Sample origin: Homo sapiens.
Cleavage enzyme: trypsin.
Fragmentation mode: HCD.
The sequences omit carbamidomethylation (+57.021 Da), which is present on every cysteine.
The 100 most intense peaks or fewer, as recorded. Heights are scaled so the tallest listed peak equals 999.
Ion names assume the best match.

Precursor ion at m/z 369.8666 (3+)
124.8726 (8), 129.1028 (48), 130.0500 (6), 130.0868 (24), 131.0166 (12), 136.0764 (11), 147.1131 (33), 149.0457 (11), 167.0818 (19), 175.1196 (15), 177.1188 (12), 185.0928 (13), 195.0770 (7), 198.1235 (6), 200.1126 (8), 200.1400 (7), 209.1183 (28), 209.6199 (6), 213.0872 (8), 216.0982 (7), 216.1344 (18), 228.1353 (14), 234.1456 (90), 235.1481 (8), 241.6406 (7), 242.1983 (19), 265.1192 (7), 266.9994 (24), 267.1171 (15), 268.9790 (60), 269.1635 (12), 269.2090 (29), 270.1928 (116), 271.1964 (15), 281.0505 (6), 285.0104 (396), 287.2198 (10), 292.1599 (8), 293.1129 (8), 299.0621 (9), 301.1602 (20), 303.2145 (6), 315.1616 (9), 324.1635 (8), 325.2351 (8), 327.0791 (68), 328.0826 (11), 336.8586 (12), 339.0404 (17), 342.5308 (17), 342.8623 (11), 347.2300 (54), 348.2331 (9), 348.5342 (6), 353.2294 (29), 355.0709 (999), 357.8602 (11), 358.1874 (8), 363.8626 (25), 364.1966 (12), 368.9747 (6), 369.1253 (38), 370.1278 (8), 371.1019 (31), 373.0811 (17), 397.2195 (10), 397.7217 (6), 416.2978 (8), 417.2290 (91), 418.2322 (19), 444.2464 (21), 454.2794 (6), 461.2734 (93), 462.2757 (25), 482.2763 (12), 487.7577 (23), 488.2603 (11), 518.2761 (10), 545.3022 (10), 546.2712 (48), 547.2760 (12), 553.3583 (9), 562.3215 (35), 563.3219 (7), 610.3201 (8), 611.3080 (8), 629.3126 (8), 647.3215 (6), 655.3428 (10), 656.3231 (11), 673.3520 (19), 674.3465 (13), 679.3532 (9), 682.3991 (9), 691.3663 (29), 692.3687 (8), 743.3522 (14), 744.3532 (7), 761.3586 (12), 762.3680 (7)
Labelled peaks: 147.1131 -> y1 | 234.1456 -> y2 | 347.2300 -> y3 | 461.2734 -> y4 | 562.3215 -> y5 | 691.3663 -> y6 | 270.1928 -> b2 | 417.2290 -> b3 | 209.1183 -> b3++ | 546.2712 -> b4 | 647.3215 -> b5 | 324.1635 -> b5++ | 761.3586 -> b6 | 129.1028 -> y1-H2O | 130.0868 -> y1-NH3 | 216.1344 -> y2-H2O | 444.2464 -> y4-NH3 | 673.3520 -> y6-H2O | 353.2294 -> b3-CH4SO | 200.1126 -> b3-H2O++ | 482.2763 -> b4-CH4SO | 629.3126 -> b5-H2O | 315.1616 -> b5-H2O++ | 743.3522 -> b6-H2O | 242.1983 -> a2 | 518.2761 -> a4 | 348.5342 -> precursor-CH4SO+++ | 363.8626 -> precursor-H2O+++ | 209.6199 -> b3++ 13C | 235.1481 -> y2 13C | 271.1964 -> b2 13C | 348.2331 -> y3 13C | 364.1966 -> precursor-H2O+++ 13C | 418.2322 -> b3 13C | 462.2757 -> y4 13C | 547.2760 -> b4 13C | 563.3219 -> y5 13C | 692.3687 -> y6 13C | 744.3532 -> b6-H2O 13C | 762.3680 -> b6 13C
Suggested sequence: RLM[+15.9949]ETNLSK - near certain, 99%
Mods: oxidation on M3
Intensity explained: 32%
Bonds covered: 7 of 8
Organism: Homo sapiens